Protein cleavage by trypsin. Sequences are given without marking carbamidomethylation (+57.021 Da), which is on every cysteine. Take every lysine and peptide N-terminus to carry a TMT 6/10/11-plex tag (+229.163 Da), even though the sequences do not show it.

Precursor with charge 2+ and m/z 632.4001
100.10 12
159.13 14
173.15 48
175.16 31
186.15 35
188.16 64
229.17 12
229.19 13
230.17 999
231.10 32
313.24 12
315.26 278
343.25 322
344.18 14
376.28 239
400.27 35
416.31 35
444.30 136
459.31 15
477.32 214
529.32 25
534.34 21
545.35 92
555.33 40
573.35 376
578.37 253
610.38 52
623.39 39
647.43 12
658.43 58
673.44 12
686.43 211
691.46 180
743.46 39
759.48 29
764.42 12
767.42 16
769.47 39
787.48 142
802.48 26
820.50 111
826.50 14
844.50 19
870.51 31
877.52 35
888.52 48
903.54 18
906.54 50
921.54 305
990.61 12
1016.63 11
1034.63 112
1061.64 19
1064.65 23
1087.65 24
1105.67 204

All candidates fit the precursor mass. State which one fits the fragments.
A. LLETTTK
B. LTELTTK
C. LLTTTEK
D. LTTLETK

Answer: B, LTELTTK. Count of matched b and y ions: 8 for A, 12 for B, 6 for C and 10 for D.

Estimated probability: 0.99
Peak labels: intact tag (230.17), b(3) (573.35), b(1) (343.25), y(6) (921.54), a(1) (315.26), y(3) (578.37), y(1) (376.28), y(2) (477.32), b(4) (686.43), y(4) (691.46), b(5) (787.48), b(2) (444.30), y(5) (820.50), a(3) (545.35), a(4) (658.43), b(6) (888.52), b(3)-H2O (555.33), prec-H2O++ (623.39), b(5)-H2O (769.47), a(2) (416.31), internal TE (231.10), b(6)-H2O (870.51), a(5) (759.48), y(5)-H2O (802.48), y(6)-H2O (903.54), y(2)-H2O (459.31), internal TEL (344.18), y(4)-H2O (673.44)